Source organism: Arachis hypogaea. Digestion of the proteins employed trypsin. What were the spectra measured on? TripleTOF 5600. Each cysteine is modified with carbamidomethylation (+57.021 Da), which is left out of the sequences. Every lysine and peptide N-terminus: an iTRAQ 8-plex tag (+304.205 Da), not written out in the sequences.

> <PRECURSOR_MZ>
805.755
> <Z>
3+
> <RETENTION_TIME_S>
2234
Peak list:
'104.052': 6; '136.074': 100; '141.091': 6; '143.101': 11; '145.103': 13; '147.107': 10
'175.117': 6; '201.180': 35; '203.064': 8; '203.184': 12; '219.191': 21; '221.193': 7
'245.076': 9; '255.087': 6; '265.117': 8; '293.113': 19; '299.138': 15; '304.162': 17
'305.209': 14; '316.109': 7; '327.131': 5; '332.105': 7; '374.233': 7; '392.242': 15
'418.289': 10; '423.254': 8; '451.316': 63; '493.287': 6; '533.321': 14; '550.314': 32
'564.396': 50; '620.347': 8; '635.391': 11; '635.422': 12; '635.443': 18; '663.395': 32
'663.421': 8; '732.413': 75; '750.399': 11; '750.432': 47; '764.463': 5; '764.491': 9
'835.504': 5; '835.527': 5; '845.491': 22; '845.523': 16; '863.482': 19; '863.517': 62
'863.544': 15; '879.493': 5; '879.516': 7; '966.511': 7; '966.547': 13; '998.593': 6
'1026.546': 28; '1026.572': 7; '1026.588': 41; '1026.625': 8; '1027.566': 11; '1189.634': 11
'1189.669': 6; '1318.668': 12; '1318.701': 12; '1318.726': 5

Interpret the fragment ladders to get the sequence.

Precursor neutral mass is 2414.243 Da (m/z 805.755, charge state 3+).

y ions in order from the C-terminus, measured from water plus a proton (19.018):
y1 451.316: +432.298 = K(+304.21)
y2 564.396: +113.080 = L/I
y3 635.443: +71.047 = A
y4 764.491: +129.048 = E
y5 879.516: +115.025 = D
y6 966.547: +87.031 = S
What remains between the final y ion and the whole peptide (MH+)? 1448.70 = a stretch that the mass alone does not identify

Start at 1.007 (a proton) and follow the b series from the N-terminus:
b1 392.242: +391.235 = S with the terminal +304.21
b2 493.287: +101.045 = T
b3 550.314: +57.027 = G
b4 663.395: +113.081 = L/I
b5 750.432: +87.037 = S
b6 863.517: +113.085 = L/I
b7 1026.572: +163.055 = Y
b8 1189.634: +163.062 = Y
b9 1318.668: +129.034 = E

Between the cleavages of b 1318.668 and y 966.547, by the precursor mass: 131.04 = M

The assignment is STGISLYYEMSDEALK, and calculation gives its mass as 2414.250 Da. Caveat: nothing in these steps tells L from I.

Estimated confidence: almost certain, 99%
Annotated peaks:
imm(M): 104.052
imm(Y): 136.074
int SD: 203.064
int DE: 245.076
int YE-28: 265.117
int YE: 293.113
int YY-28: 299.138
intact tag: 305.209
int YY: 327.131
int SDE: 332.105
y4-17^2: 374.233
b1: 392.242
y1: 451.316
b2: 493.287
b3: 550.314
y2: 564.396
y3: 635.443
b4: 663.395
b5-18: 732.413
b5: 750.432
y4: 764.491
b6-18: 845.491
b6: 863.517
y5: 879.516
y6: 966.547
b7: 1026.572
b8: 1189.634
b9: 1318.668